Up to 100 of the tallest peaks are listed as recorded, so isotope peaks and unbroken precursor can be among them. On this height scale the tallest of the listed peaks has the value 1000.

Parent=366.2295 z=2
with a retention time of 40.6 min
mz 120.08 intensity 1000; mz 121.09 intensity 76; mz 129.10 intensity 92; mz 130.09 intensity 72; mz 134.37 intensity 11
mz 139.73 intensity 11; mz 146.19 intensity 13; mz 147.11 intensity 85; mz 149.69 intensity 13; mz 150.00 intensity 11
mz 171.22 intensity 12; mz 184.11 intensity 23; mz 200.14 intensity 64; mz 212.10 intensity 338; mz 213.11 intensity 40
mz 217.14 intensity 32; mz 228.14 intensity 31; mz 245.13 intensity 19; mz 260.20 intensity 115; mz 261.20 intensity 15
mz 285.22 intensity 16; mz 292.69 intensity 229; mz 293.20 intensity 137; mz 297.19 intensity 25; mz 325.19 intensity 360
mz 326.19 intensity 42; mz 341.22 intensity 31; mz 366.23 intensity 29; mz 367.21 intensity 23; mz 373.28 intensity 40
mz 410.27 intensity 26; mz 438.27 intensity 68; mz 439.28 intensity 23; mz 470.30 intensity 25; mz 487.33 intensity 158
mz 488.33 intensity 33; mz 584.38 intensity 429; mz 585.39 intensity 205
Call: FPNILK [99%]
Mods: none
Chemical formula: C36H58N8O8
Calculated monoisotopic mass: 730.4378 Da
Share of listed intensity explained: 96%
Observed mass: 730.444 Da
Assigned peaks: 120.08: imm F, 121.09: imm F 13C, 129.10: y1-H2O+, 130.09: y1-NH3+, 147.11: y1+, 184.11: internal PN-CO, 200.14: internal NI-CO, 212.10: internal PN, 213.11: internal PN 13C, 217.14: a2+, 228.14: internal NI, 245.13: b2+, 260.20: y2+, 261.20: y2+ 13C, 292.69: y5++, 293.20: y5++ 13C, 325.19: internal PNI, 326.19: internal PNI 13C, 341.22: internal NIL, 366.23: parent++, 373.28: y3+, 438.27: internal PNIL, 439.28: internal PNIL 13C, 470.30: y4-NH3+, 487.33: y4+, 488.33: y4+ 13C, 584.38: y5+, 585.39: y5+ 13C

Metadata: Sample organism: Homo sapiens. The peptides result from digestion with trypsin. Ion dissociation was performed by HCD.